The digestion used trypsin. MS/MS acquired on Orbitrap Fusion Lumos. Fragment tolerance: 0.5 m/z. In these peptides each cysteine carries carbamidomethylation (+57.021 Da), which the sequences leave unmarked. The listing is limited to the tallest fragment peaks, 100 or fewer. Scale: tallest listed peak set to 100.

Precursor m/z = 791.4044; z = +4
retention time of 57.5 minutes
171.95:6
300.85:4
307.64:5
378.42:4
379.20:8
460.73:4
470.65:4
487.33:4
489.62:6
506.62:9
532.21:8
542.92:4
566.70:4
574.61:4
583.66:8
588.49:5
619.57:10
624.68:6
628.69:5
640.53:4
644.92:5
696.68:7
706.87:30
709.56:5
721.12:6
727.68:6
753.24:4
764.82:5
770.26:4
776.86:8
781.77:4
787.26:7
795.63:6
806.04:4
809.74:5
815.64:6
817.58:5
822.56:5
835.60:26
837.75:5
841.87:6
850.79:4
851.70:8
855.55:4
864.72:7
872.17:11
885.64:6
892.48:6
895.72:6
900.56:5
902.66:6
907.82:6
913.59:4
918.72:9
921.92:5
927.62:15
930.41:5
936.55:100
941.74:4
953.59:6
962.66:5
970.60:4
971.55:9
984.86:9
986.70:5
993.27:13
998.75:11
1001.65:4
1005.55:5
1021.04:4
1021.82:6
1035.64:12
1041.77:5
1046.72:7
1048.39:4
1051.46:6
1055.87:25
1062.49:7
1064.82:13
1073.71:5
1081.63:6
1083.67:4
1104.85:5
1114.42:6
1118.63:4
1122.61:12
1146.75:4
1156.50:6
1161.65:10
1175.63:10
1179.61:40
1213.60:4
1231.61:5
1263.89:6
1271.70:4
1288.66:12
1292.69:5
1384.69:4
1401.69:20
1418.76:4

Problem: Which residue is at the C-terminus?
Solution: Residue: lysine (K).

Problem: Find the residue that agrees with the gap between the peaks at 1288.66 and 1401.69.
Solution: The difference is 113.03, which corresponds to leucine or isoleucine (L/I), residue mass 113.08.

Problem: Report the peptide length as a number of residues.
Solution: 28 residues.

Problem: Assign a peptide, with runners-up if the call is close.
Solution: AVEEKACNCLLLKVNQIGSVTESLQACK (confident)

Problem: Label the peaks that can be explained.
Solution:
ion	m/z
y3	378.42
y4	506.62
y5	619.57
y7	835.60
y8	936.55
y9	1035.64
y10	1122.61
y11	1179.61
y12	1292.69
b9	1062.49
b10	1175.63
b11	1288.66
b12	1401.69
b15++	872.17
b19++	1064.82
y11-H2O	1161.65
b11-NH3	1271.70
b19-H2O++	1055.87

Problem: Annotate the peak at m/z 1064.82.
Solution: Peak m/z 1064.82 -> b19++: the first 19 residues (AVEEKACNCLLLKVNQIGS), charge 2+.